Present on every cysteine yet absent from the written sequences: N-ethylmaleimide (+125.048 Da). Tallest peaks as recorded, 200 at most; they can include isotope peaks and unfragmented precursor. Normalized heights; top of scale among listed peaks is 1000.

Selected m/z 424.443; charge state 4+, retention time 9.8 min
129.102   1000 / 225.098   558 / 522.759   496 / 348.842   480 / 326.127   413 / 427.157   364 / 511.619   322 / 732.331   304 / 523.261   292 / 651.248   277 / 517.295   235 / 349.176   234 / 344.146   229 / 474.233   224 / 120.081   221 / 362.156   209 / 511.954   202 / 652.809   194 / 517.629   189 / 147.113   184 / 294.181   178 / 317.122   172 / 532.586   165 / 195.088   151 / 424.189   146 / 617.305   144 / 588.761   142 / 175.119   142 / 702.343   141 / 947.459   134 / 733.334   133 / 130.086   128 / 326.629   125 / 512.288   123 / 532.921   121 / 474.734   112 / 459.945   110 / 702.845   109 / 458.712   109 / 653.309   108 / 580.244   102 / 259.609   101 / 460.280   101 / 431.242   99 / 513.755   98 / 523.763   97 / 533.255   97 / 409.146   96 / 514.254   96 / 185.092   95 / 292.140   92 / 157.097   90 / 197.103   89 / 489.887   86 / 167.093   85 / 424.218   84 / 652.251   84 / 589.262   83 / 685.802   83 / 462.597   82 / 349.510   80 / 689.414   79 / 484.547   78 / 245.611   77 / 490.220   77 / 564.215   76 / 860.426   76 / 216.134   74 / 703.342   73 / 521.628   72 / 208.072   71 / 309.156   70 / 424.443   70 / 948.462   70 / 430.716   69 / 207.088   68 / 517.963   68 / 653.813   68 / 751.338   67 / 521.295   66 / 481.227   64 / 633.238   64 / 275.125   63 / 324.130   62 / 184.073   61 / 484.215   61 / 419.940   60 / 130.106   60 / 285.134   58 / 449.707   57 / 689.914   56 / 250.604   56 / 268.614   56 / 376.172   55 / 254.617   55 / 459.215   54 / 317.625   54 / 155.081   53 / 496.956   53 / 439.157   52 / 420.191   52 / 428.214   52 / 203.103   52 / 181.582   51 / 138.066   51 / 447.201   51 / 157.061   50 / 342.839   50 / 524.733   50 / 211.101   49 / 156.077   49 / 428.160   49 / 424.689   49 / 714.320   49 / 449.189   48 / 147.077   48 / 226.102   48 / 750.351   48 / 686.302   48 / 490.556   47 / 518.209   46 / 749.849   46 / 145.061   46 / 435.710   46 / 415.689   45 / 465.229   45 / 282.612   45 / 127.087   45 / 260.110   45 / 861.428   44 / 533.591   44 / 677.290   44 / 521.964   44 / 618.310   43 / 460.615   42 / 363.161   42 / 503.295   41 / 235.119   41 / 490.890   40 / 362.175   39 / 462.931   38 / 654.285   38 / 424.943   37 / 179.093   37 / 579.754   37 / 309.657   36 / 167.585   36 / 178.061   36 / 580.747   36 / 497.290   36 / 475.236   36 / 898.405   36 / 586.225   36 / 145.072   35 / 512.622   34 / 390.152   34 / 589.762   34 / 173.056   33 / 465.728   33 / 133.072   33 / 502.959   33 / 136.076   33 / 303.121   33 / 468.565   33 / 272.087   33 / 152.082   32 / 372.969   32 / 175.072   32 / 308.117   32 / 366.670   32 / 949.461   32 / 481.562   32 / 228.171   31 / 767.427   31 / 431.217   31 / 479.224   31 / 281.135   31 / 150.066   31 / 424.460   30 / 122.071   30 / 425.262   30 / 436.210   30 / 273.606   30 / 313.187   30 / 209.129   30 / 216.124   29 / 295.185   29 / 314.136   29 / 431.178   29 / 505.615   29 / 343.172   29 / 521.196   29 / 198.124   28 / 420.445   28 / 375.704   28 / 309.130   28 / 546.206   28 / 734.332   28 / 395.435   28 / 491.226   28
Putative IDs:
#1 SHHSSDPSKDGEHFK, 99%
Modified residues: none
Formula: C71H103N23O26
Calculated monoisotopic mass: 1693.7445 Da
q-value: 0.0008
Protein: Reticulocalbin-3 (calu-1, G5EBH7)
Position in protein: 17-31
Species: Caenorhabditis elegans
Neutral mass: 1693.743 Da
Peaks accounted for:
y1-H2O: 129.102
b2: 225.098
y9^2+: 522.759
y9^3+: 348.842
b6^2+: 326.127
int. HSSD: 427.157
y6: 732.331
y9^2+ isotope: 523.261
b6: 651.248
y9^3+ isotope: 349.176
b3-H2O: 344.146
y8^2+: 474.233
immonium F: 120.081
b3: 362.156
y1: 147.113
y2: 294.181
b6-H2O^2+: 317.122
y5: 617.305
y8: 947.459
y6 isotope: 733.334
y1-NH3: 130.086
b6^2+ isotope: 326.629
y8^2+ isotope: 474.734
b5-H2O^2+: 259.609
y3: 431.242
y9-H2O^2+: 513.755
y9^2+ 2nd isotope: 523.763
y9-H2O^2+ isotope: 514.254
int. PS: 185.092
int. PS-CO: 157.097
a2: 197.103
b6 isotope: 652.251
y9^3+ 2nd isotope: 349.510
y7: 860.426
int. SK: 216.134
y5^2+: 309.156
precursor^4+: 424.443
y8 isotope: 948.462
y7^2+: 430.716
b2-H2O: 207.088
b6-H2O: 633.238
int. HH: 275.125
int. GEH: 324.130
precursor-H2O^4+: 419.940
y1-H2O isotope: 130.106
int. HF: 285.134
b5^2+: 268.614
b6-H2O^2+ isotope: 317.625
int. DGEH: 439.157
precursor-NH3^4+: 420.191
int. DPSK: 428.214
b3^2+: 181.582
int. SS-H2O: 157.061
int. HSSD isotope: 428.160
y6-H2O: 714.320
b4: 449.189
int. SS-CO: 147.077
b2 isotope: 226.102
b5-H2O: 518.209
int. DG-CO: 145.061
y8-H2O^2+: 465.229
b5-H2O^2+ isotope: 260.110
y7 isotope: 861.428
y5 isotope: 618.310
b3 isotope: 363.161
y5^2+ isotope: 309.657
y8^2+ 2nd isotope: 475.236
int. DG: 173.056
y8-H2O^2+ isotope: 465.728
int. SS: 175.072
y6^2+: 366.670
y8 2nd isotope: 949.461
y7^2+ isotope: 431.217
int. PSK: 313.187
y3^2+: 216.124
y2 isotope: 295.185
b4-H2O: 431.178
int. SK-H2O: 198.124
precursor-NH3^4+ isotope: 420.445
y6 2nd isotope: 734.332

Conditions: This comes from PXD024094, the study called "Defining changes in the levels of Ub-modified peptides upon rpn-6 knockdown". Organism(s): Caenorhabditis elegans. Study of how proteasome loss changes ubiquitinated peptides in young adult Caenorhabditis elegans. Day-5 adult worms were fed control vector RNAi or rpn-6 RNAi, and diGly-modified peptides were enriched and quantified label-free. Worms lysed in urea, trypsin digested, diGly (K-ε-GG) antibody enrichment of Ub-peptides, C18 StageTip cleanup, label-free LC-MS/MS on Q Exactive Plus. The sample: material: whole worms; genotype: wild type; time: day 5 of adulthood; extract: diGly (K-ε-GG) peptide enrichment; treatment: vector RNAi (control). Proteins were cut into peptides with trypsin. Fragmentation mode: HCD.